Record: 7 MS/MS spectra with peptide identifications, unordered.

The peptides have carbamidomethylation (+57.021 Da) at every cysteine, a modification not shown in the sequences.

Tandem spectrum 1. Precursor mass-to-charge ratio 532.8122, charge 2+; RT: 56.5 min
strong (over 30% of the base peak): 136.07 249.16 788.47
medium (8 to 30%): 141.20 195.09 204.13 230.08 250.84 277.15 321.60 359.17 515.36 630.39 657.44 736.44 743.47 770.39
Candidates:
- YLMLNLLGK, 90%
Chemical formula: C50H85N11O12S; Calculated mass: 1063.6100 Da; Protein: Serine/threonine-protein kinase tousled-like 1 (tlk-1, P34314); Species: Caenorhabditis elegans; Precursor neutral mass: 1063.610 Da; Order taken from the database: Y1-L2, L4-L7, G8-K9
Marked peaks:
ion	m/z
y2	204.13
y6	657.44
y7	788.47
b2	277.15
a2	249.16
internal-MLN	359.17
imm. Y	136.07

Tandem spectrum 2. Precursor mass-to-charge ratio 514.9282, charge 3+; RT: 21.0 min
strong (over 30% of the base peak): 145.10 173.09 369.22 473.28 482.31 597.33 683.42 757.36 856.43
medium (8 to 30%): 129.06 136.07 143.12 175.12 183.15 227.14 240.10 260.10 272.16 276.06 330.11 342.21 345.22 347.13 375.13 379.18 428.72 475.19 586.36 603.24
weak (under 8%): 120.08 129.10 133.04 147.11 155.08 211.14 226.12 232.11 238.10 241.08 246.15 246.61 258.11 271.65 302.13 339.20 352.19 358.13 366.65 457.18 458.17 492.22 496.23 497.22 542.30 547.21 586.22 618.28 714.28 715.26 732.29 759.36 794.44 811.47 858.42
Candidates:
- QAM(+15.99)QQEQPLQVAR, 99%
Chemical formula: C63H107N21O22S; Calculated mass: 1541.7620 Da; Protein: 26S proteasome regulatory subunit 7 (rpt-1, Q18787); Species: Caenorhabditis elegans; Precursor neutral mass: 1541.763 Da; Order taken from the database: Q1-M3
Marked peaks:
ion	m/z
y1	175.12
y2	246.15
y3	345.22
y4	473.28
y5	586.36
y6	683.42
y6++	342.21
y7	811.47
b3	347.13
b4	475.19
b5	603.24
b6	732.29
y7-NH3	794.44
b3-NH3	330.11
b4-H2O	457.18
b4-NH3	458.17
b5-NH3	586.22
b6-H2O	714.28
b6-NH3	715.26
internal-QPL	339.20

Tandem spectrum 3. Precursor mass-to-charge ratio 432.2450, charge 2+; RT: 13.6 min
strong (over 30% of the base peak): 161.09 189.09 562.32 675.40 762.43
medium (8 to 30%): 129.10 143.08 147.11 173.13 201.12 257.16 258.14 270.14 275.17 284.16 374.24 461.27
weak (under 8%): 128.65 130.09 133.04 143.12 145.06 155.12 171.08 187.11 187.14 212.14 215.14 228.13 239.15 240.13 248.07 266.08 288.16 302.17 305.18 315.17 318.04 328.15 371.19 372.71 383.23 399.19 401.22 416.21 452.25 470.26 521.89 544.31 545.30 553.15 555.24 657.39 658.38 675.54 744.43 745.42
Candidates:
- TSITSVQK, 99%
Chemical formula: C36H66N10O14; Calculated mass: 862.4760 Da; Protein: Exportin-7 (xpo-7, Q18476); Species: Caenorhabditis elegans; Precursor neutral mass: 862.475 Da; Order taken from the database: none
Marked peaks:
ion	m/z
y1	147.11
y2	275.17
y3	374.24
y4	461.27
y5	562.32
y6	675.40
y7	762.43
b2	189.09
b3	302.17
y1-H2O	129.10
y1-NH3	130.09
y2-H2O	257.16
y2-NH3	258.14
y5-H2O	544.31
y5-NH3	545.30
y6-H2O	657.39
y7-H2O	744.43
y7-H2O++	372.71
b2-H2O	171.08
b3-H2O	284.16
a2	161.09
internal-SI-CO	173.13
internal-SV	187.11
internal-IT-CO	187.14
internal-SI	201.12
internal-IT	215.14
internal-VQ	228.13
internal-TSV-H2O	270.14
internal-TSV	288.16
internal-SVQ	315.17
internal-TSVQ	416.21

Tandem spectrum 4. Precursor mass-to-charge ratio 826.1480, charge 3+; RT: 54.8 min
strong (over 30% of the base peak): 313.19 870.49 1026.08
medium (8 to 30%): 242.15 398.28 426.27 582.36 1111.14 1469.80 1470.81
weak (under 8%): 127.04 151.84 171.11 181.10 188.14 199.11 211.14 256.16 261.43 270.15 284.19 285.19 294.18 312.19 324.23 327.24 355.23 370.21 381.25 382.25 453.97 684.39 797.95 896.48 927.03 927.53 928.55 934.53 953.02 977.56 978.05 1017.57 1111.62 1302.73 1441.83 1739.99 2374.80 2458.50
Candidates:
- AALGLPTLPELNRPVPSPAPPQLK, 90%
Chemical formula: C114H190N30O31; Calculated mass: 2475.4213 Da; Protein: Zinc finger protein-like 1 homolog (Y45G12B.2, Q9N4Y9); Species: Caenorhabditis elegans; Precursor neutral mass: 2475.422 Da; Order taken from the database: A1-L3, P9-V15, P16-A19, P20-K24
Marked peaks:
ion	m/z
y5	582.36
y9	934.53
y16++	870.49
y17++	927.03
y18++	977.56
y19++	1026.08
y21++	1111.14
b3	256.16
b4	313.19
b5	426.27
y19-NH3++	1017.57
a4	285.19
a5	398.28
internal-LG	171.11
internal-PT-H2O	181.10
internal-PT	199.11
internal-LP	211.14
internal-QL	242.15
internal-LGL	284.19
internal-PVP	294.18
internal-LPT	312.19
internal-ALGL	355.23
internal-LGLP	381.25
y17++ isotope	927.53
y18++ isotope	978.05

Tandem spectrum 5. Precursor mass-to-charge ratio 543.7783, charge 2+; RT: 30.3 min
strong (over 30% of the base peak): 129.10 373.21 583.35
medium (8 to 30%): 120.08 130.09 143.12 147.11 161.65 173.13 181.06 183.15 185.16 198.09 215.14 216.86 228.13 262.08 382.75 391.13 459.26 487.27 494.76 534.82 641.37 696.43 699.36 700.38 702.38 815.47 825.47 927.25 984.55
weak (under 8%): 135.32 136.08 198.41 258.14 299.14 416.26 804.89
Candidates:
- NM(+15.99)ELPIPEK, 99%
Chemical formula: C47H79N11O16S; Calculated mass: 1085.5427 Da; Protein: PX domain-containing protein (rskd-1, Q20821); Species: Caenorhabditis elegans; Precursor neutral mass: 1085.542 Da; Order taken from the database: N1-M2, P5-I6, P7-E8
Marked peaks:
ion	m/z
y1	147.11
y3	373.21
y5	583.35
y6	696.43
y7	825.47
b2	262.08
b3	391.13
y1-H2O	129.10
y1-NH3	130.09
b2-CH4SO	198.09

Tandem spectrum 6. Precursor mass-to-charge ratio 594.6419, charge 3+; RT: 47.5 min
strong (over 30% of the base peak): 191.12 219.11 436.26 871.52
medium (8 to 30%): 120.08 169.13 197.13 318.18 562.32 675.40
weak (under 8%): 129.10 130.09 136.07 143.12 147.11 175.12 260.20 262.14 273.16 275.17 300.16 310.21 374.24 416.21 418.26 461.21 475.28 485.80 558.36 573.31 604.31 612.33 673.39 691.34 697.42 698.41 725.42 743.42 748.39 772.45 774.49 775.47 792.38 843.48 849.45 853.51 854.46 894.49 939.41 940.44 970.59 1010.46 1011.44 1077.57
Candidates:
- (-17.03)-QLLHESTM(+15.99)AVDAIVQK, 90%
Chemical formula: C77H128N20O26S; Calculated mass: 1780.9029 Da; Protein: Spindle-defective protein 5 (spd-5, P91349); Species: Caenorhabditis elegans; Precursor neutral mass: 1780.904 Da; Order taken from the database: Q1-E5, A12-I13
Marked peaks:
ion	m/z
y1	147.11
y2	275.17
y3	374.24
y5	558.36
y6	673.39
y7	772.45
y8	843.48
b5	604.31
b6	691.34
b7	792.38
b8	939.41
b9	1010.46
y1-H2O	129.10
y1-NH3	130.09
b8-H2O++	461.21
a2	197.13
a3	310.21
prec-CH4SO+++	573.31

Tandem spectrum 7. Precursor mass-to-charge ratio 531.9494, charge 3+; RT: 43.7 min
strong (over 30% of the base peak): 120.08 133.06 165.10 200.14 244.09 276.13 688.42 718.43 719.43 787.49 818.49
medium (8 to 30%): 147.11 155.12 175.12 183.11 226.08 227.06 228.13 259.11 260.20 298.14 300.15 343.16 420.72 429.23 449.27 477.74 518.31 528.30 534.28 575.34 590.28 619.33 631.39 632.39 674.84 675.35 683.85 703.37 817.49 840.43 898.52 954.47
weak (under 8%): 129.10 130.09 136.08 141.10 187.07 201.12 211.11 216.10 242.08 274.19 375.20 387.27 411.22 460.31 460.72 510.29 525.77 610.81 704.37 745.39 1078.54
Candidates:
- NIEGLINHLNSVDR, 99%
Chemical formula: C67H112N22O23; Calculated mass: 1592.8271 Da; Protein: Mediator of RNA polymerase II transcription subunit 8 (mdt-8, Q9U1W2); Species: Caenorhabditis elegans; Precursor neutral mass: 1592.826 Da; Order taken from the database: N1-I2, G4-L5, N10-D13
Marked peaks:
ion	m/z
y1	175.12
y5	590.28
y6	703.37
y7	840.43
y7++	420.72
y8	954.47
y8++	477.74
y9++	534.28
y11++	619.33
y12++	683.85
b2	228.13
y9-NH3++	525.77
y11-NH3++	610.81
y12-H2O++	674.84
y12-NH3++	675.35
b2-NH3	211.11
a2	200.14
internal-IEG	300.15

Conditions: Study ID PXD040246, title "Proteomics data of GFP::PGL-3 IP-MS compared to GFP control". Species: Caenorhabditis elegans. Immunoprecipitation-mass spectrometry was used to identify protein components of PGL granules in heat-stressed Caenorhabditis elegans embryos. GFP::PGL-3 was pulled down with GFP-Trap beads from extracts of embryos grown at 26 °C and compared with a GFP-only control pull-down. Recorded for this sample: material: embryos; treatment: heat stress (26 °C); extract: GFP-Trap immunoprecipitation. For digestion, trypsin was used. Acquisition details: instrument Orbitrap Exploris 480, fragmentation HCD.